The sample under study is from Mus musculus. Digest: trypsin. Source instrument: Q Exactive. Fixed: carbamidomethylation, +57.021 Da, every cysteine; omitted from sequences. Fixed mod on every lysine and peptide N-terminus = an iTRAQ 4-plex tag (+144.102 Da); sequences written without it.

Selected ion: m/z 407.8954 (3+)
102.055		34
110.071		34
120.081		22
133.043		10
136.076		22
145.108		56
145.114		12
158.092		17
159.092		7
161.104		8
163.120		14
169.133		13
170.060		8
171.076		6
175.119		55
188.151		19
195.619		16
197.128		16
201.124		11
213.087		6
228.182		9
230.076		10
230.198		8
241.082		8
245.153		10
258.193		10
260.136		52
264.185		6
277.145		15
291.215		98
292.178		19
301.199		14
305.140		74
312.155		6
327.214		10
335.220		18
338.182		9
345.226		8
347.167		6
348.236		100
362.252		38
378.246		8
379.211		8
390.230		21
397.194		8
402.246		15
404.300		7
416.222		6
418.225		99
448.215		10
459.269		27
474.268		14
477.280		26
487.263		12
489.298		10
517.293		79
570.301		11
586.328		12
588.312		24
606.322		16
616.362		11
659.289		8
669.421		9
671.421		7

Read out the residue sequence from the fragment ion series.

Precursor m/z 407.8954 at 3+ works out to 1220.664 Da neutral mass.

y ions, from the C-terminus, starting at water plus a proton (19.018):
y1 291.215: +272.197 = K(+144.10)
y2 348.236: +57.021 = G
y3 477.280: +129.044 = E
y4 606.322: +129.042 = E
Step from the last y ion to MH+: 615.35 = a gap, left open

Start at 1.007 (a proton) and follow the b series from the N-terminus:
b1 305.140: +304.133 = C(+57.02) with the terminal +144.10
b2 418.225: +113.085 = L/I
b3 517.293: +99.068 = V
b4 616.362: +99.069 = V

Answer: the peptide is CIVVEEGK, with calculated mass 1220.668 Da. Note that the steps do not separate L from I.

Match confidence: 99%
Ions assigned:
291.22,y1
348.24,y2
477.28,y3
606.32,y4
305.14,b1
418.23,b2
517.29,b3
616.36,b4
459.27,y3-18
588.31,y4-18
277.15,a1
390.23,a2
489.30,a3
102.06,imm E
133.04,imm C(cam)
145.11,tag ion